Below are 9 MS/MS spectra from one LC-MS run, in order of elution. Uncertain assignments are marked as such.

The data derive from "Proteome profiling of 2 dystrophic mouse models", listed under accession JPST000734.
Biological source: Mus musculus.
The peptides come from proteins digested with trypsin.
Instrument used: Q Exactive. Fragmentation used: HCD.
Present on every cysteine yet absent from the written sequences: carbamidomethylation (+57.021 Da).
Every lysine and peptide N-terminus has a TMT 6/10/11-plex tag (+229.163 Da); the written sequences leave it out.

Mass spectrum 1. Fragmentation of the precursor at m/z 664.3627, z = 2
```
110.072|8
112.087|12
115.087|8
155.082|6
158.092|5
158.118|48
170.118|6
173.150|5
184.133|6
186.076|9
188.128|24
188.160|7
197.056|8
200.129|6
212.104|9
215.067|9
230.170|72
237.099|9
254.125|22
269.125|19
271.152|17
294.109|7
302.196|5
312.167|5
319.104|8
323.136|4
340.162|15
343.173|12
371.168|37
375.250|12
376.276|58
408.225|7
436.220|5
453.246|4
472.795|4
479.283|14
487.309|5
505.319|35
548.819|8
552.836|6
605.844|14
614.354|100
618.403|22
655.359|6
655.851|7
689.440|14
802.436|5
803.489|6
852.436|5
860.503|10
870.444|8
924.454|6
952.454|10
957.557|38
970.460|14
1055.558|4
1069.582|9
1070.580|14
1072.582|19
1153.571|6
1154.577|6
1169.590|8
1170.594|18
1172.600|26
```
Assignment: EELALEK plus a calcium ion in place of two protons (+37.947 Da), site not determined
Chance of being right: 90%
Measured neutral mass: 1326.711 Da
Peak identities:
mz,ion
230.170,tag ion
376.276,y1
505.319,y2
618.403,y3
689.440,y4
952.454,b6
655.851,prec-NH3(2+)
924.454,a6
655.359,prec-H2O(2+)
487.309,y2-H2O

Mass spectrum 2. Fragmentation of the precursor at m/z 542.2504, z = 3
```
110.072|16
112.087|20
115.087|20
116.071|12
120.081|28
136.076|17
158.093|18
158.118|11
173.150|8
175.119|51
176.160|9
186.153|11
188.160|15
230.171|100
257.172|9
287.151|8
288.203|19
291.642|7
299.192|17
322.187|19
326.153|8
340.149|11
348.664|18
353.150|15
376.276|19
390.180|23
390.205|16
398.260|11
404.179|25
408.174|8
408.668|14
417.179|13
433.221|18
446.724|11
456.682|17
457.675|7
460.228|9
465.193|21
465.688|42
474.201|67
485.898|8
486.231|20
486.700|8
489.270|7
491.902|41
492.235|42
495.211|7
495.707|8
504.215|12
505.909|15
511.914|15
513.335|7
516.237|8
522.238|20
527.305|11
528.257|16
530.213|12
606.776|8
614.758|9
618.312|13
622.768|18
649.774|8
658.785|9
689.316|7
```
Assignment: CVENQIYEFR plus a calcium ion in place of two protons (+37.947 Da), site not determined
Chance of being right: 90%
Protein: Titin (Ttn, A2ASS6)
Location: 19954-19963
Measured neutral mass: 1623.729 Da
Peak identities:
mz,ion
230.171,tag ion
175.119,y1
120.081,imm F
112.087,imm R-NH3
322.187,y2
158.093,y1-NH3
136.076,imm Y
390.205,b1
618.312,b3
504.215,y7(2+)
495.707,y7-NH3(2+)
495.211,y7-H2O(2+)
489.270,b2

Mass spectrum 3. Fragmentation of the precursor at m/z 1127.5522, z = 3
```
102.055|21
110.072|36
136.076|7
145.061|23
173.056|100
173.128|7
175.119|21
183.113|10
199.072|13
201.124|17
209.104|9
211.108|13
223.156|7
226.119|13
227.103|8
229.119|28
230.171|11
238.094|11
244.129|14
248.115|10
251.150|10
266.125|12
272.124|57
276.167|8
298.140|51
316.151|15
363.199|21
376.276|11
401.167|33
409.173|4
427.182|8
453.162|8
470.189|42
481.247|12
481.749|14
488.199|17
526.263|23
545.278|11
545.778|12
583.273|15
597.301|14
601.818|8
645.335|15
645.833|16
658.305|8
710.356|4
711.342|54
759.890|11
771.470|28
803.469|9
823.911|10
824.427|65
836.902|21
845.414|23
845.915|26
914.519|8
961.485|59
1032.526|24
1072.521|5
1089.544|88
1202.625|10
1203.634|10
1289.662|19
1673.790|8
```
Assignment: no reliable match
Measured neutral mass: 3379.635 Da

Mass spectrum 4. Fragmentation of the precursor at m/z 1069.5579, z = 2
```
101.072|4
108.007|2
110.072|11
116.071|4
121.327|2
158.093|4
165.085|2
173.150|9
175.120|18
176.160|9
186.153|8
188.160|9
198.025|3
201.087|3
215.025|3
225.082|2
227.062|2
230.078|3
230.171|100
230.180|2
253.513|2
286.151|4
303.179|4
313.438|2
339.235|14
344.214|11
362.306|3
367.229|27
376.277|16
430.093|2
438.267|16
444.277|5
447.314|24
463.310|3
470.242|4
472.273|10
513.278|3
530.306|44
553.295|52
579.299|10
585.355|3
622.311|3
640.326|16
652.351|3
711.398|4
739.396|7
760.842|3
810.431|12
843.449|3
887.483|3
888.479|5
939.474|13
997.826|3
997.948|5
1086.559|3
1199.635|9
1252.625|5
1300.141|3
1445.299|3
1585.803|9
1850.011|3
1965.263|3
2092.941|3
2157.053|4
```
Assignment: HADSVAELGE(me)QIDNLQR
Chance of being right: 85%
Measured neutral mass: 2137.101 Da
Order not fixed by the main ion series: G9-E10, Q11-D13, N14-L15
Peak identities:
mz,ion
230.171,tag ion
553.295,b3
530.306,y4
367.229,b1
175.120,y1
640.326,b4
438.267,b2
339.235,a1
939.474,b7
810.431,b6
110.072,imm H
1199.635,y10
1585.803,y14
739.396,b5
1252.625,b10
303.179,y2
711.398,a5
101.072,imm Q
286.151,y2-NH3
158.093,y1-NH3
513.278,y4-NH3
622.311,b4-H2O
1086.559,y9
230.078,int. DN
201.087,int. AE

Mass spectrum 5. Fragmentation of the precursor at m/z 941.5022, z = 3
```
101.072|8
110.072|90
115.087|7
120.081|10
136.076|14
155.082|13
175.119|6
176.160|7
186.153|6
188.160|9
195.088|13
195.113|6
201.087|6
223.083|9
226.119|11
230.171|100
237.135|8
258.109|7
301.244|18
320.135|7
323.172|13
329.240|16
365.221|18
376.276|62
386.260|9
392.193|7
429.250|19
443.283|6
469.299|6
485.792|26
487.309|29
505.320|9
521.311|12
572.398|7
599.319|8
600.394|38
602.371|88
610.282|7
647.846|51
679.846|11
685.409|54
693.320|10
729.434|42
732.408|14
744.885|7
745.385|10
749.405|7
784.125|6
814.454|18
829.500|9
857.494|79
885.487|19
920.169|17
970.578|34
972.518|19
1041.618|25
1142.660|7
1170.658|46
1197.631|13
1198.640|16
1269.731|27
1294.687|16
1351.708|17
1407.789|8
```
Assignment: VGTLEQLAEVHGPPQSAEM(ox)PEK picked at isotope +1
Chance of being right: 99%
Protein: FYVE and coiled-coil domain-containing protein 1 (Fyco1, Q8VDC1)
Location: 541-562
Measured neutral mass: 2821.485 Da (M+1 peak)
Order not fixed by the main ion series: H11-G12, P13-A17
Peak identities:
mz,ion
230.171,tag ion
110.072,imm H
602.371,y3
857.494,b6
376.276,y1
685.409,y4-CH4SO
647.846,y10-CH4SO(2+)
1170.658,b9
729.434,b5
600.394,b4
970.578,b7
487.309,b3
1269.731,b10
1041.618,b8
972.518,b17(2+)
885.487,y6-CH4SO
814.454,y5-CH4SO
301.244,a1
1351.708,y11-CH4SO
329.240,b1
1294.687,y10-CH4SO
1198.640,y9-CH4SO+i
732.408,b12(2+)
195.088,int. HG
1197.631,y9-CH4SO
323.172,int. PPQ
155.082,int. GP
679.846,y10(2+)
226.119,int. PQ
505.320,y2
386.260,b2
829.500,a6
101.072,imm Q
237.135,int. VH
258.109,int. EQ
610.282,int. PPQSAE
749.405,y4
1142.660,a9
572.398,a4
195.113,int. PP
201.087,int. AE
469.299,b3-H2O

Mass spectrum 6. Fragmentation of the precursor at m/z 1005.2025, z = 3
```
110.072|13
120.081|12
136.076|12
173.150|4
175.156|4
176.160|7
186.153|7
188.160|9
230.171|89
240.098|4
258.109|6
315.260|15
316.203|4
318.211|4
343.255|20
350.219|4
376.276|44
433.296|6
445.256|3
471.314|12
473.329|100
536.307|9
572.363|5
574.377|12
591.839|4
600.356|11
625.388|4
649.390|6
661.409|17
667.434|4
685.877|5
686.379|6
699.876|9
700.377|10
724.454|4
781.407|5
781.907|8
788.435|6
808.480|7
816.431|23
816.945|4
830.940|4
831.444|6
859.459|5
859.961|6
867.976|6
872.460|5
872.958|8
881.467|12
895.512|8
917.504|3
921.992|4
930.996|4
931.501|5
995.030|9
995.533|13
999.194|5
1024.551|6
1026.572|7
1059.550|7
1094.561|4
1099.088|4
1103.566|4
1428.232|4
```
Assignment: LQESEPIRSEYVTVQESFSTPK picked at isotope +1
Chance of being right: 99%
Protein: Platelet endothelial cell adhesion molecule (Pecam1, Q08481)
Location: 205-226
Measured neutral mass: 3012.586 Da (M+1 peak)
Order not fixed by the main ion series: S4-E5, P6-I7
Peak identities:
mz,ion
473.329,y2
230.171,tag ion
376.276,y1
816.431,b5
343.255,b1
661.409,y4
315.260,a1
995.533,b15(2+)+i
120.081,imm F
471.314,b2
136.076,imm Y
574.377,y3
881.467,b13(2+)
600.356,b3
700.377,b10(2+)+i
995.030,b15(2+)
699.876,b10(2+)
895.512,y6
781.907,b11(2+)+i
872.958,b13-NH3(2+)
1059.550,b16(2+)
808.480,y5
1026.572,b7
258.109,int. QE
831.444,b12(2+)+i
788.435,a5
1024.551,y7
572.363,a3
931.501,b14(2+)+i
781.407,b11(2+)
999.194,prec-NH3(3+)
872.460,y13(2+)
921.992,b14-H2O(2+)
830.940,b12(2+)
240.098,int. QE-H2O
1099.088,y17(2+)
591.839,b8(2+)
1094.561,b17-NH3(2+)
930.996,b14(2+)

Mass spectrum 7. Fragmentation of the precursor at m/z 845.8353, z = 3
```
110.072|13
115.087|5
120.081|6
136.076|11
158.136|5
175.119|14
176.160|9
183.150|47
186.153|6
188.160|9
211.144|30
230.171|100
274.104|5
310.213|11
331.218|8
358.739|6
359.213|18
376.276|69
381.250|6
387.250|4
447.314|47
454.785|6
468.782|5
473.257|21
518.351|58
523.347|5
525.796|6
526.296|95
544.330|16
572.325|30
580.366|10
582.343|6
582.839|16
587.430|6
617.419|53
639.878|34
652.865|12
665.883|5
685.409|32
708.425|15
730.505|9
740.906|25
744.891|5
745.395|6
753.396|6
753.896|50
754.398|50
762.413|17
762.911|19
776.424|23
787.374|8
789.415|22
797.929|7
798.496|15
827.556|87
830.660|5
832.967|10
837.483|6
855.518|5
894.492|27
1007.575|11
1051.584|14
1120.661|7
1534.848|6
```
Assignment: KEGYDLRSDAIPIVAAK picked at isotope +2
Chance of being right: 90%
Protein: Nebulin (Neb, A0A571BF58)
Location: 3491-3507
Measured neutral mass: 2534.484 Da (M+2 peak)
Order not fixed by the main ion series: R7-I11
Peak identities:
mz,ion
230.171,tag ion
526.296,b5(2+)
827.556,y6
376.276,y1
518.351,y3
617.419,y4
447.314,y2
582.839,b6(2+)
1051.584,b5
310.213,int. PIV
136.076,imm Y
730.505,y5
358.739,b2(2+)
587.430,b1
381.250,int. PIVA
274.104,int. SDA
468.782,b4(2+)
387.250,b3(2+)

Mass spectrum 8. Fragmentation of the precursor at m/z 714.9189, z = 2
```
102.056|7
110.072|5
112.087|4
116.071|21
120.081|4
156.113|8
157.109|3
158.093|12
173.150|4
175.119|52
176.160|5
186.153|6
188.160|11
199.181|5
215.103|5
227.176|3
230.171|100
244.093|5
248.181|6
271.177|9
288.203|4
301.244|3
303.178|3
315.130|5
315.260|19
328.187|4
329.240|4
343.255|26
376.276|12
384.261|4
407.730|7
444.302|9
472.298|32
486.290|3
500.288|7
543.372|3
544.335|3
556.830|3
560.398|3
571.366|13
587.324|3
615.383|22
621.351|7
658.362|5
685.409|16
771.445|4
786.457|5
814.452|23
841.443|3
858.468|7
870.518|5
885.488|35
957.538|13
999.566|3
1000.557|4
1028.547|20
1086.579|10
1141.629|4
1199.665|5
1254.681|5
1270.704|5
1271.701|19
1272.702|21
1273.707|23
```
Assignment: LEVNEAE(me)LLR
Chance of being right: 90%
Protein: Caveolae-associated protein 1 (Cavin1, O54724)
Location: 140-149
Measured neutral mass: 1427.823 Da
Order not fixed by the main ion series: none
Peak identities:
mz,ion
230.171,tag ion
175.119,y1
885.488,b6
472.298,b2
343.255,b1
814.452,b5
615.383,y5
1028.547,b7
315.260,a1
685.409,b4
957.538,y8
571.366,b3
158.093,y1-NH3
1086.579,y9
271.177,y2-NH3
444.302,a2
102.056,imm E
858.468,y7
199.181,int. LL-CO
786.457,a5
315.130,int. NEA
244.093,int. NE
215.103,int. AE(me)
112.087,imm R-NH3
288.203,y2
1141.629,b8
1000.557,a7
328.187,int. AE(me)L
384.261,y3-NH3
227.176,int. LL
157.109,y1-H2O
841.443,y7-NH3
543.372,a3

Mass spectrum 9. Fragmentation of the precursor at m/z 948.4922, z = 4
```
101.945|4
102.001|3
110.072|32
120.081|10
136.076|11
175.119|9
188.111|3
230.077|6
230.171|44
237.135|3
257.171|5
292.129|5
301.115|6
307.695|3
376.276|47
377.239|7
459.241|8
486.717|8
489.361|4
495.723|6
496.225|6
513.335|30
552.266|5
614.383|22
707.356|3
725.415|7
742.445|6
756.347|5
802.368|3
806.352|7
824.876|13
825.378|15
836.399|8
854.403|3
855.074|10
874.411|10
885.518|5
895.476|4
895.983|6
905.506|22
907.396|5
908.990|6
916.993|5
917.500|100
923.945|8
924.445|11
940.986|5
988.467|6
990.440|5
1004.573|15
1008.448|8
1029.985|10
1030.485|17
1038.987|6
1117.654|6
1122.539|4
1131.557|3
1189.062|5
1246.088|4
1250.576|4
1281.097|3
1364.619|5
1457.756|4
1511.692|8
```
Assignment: NDW(diox)ETTIENFHVVETLADNAIIVYQTHK
Chance of being right: 85%
Protein: Ceramide transfer protein (Cert1, Q9EQG9)
Location: 469-496
Measured neutral mass: 3789.940 Da
Order not fixed by the main ion series: N1-D2, W3-E4, I7-E8, L16-A20
Peak identities:
mz,ion
376.276,y1
230.171,tag ion
110.072,imm H
513.335,y2
614.383,y3
905.506,y5
1030.485,b15-NH3(2+)
1004.573,y6
825.378,b11(2+)+i
824.876,b11(2+)
924.445,b13(2+)+i
136.076,imm Y
1029.985,b15-H2O(2+)
874.411,b12(2+)
120.081,imm F
459.241,b2
923.945,b13(2+)
1008.448,b6
1511.692,b10
725.415,y4-NH3
806.352,b4
1117.654,y7
1038.987,b15(2+)
988.467,b14(2+)
301.115,int. ADN
742.445,y4
230.077,int. DN
257.171,y2(2+)
990.440,b6-H2O
1364.619,b9
292.129,int. YQ
907.396,b5
1250.576,b8
1122.539,b17-NH3(2+)
307.695,y3(2+)
237.135,int. HV
1281.097,b20(2+)